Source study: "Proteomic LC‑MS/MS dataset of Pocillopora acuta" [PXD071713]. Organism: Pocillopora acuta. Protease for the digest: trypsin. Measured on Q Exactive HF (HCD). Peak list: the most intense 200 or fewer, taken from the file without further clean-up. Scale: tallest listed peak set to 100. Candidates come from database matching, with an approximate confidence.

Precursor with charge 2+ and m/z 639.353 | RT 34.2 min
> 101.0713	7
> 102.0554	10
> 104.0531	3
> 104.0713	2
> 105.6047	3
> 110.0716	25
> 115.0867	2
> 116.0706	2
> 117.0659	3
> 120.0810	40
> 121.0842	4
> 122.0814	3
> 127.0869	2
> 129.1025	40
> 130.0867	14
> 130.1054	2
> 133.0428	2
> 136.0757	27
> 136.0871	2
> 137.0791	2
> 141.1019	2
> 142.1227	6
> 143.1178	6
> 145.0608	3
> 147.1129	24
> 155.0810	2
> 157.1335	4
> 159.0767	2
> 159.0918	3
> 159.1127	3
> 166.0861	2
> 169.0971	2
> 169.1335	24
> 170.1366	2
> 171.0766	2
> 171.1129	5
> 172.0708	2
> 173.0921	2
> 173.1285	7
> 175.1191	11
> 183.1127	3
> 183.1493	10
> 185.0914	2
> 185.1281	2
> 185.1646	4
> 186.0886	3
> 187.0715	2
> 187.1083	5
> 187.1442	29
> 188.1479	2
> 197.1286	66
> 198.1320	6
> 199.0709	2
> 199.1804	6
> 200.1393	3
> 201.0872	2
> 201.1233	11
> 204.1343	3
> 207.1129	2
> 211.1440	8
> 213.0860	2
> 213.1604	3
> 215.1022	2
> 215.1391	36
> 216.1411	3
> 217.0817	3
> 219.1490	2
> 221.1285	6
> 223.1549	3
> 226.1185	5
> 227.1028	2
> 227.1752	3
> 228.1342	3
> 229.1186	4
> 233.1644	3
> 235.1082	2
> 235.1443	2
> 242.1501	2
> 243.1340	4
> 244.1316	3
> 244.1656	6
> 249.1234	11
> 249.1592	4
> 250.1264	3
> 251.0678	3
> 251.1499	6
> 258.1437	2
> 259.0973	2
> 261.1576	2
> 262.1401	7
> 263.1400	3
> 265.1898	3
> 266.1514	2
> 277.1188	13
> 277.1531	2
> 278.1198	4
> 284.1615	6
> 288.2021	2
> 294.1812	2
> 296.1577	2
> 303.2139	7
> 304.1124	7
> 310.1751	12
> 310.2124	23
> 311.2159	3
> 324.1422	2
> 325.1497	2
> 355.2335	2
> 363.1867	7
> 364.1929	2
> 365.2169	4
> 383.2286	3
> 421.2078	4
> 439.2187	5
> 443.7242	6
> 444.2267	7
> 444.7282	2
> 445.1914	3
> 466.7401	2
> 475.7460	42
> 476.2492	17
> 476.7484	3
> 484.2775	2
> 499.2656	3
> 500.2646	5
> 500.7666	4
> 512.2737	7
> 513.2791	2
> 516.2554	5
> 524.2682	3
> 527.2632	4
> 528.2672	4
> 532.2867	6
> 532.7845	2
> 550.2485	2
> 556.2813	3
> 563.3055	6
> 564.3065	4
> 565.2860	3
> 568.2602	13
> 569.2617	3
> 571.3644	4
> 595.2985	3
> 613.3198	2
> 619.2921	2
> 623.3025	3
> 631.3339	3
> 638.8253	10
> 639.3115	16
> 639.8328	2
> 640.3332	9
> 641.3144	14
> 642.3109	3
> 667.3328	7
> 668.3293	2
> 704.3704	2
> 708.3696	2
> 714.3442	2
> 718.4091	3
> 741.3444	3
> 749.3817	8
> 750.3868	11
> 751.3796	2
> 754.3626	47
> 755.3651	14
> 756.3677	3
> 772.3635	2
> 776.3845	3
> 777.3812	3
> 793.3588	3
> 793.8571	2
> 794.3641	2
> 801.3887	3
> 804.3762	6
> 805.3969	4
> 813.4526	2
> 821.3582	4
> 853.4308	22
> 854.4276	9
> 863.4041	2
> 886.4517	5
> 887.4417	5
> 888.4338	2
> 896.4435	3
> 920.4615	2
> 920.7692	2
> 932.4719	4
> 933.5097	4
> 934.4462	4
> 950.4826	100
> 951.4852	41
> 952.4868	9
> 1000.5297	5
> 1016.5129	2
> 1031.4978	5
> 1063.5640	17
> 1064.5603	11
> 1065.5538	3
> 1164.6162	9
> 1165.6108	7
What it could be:
  ITLPVSVEEYK - 99%
Elemental formula: C59H96N12O19
Share of listed intensity explained: 56%
Bond coverage: 10 of 10
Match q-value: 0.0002
Order taken from the database: none
Fragment matches:
147.11,y1
310.18,y2
439.22,y3
568.26,y4
667.33,y5
754.36,y6
853.43,y7
950.48,y8
475.75,y8²⁺
1063.56,y9
532.29,y9²⁺
1164.62,y10
215.14,b2
129.10,y1-H2O
130.09,y1-NH3
421.21,y3-H2O
550.25,y4-H2O
932.47,y8-H2O
466.74,y8-H2O²⁺
197.13,b2-H2O
310.21,b3-H2O
187.14,a2
159.11,int. VS-CO
169.10,int. VS-H2O
183.15,int. LP-CO
187.11,int. VS
201.12,int. VE-CO
211.14,int. LP
229.12,int. VE
266.15,int. PVS-H2O
284.16,int. PVS
383.23,int. PVSV
445.19,int. SVEE
512.27,int. PVSVE
641.31,int. PVSVEE
102.06,imm. E
136.08,imm. Y
130.11,y1-H2O M+1
137.08,imm. Y M+1
188.15,a2 M+1
198.13,b2-H2O M+1
216.14,b2 M+1
311.22,b3-H2O M+1
476.25,y8²⁺ M+1
476.75,y8²⁺ M+2
513.28,int. PVSVE M+1
532.78,y9²⁺ M+1
569.26,y4 M+1
755.37,y6 M+1
756.37,y6 M+2
854.43,y7 M+1
951.49,y8 M+1
952.49,y8 M+2
1064.56,y9 M+1
1165.61,y10 M+1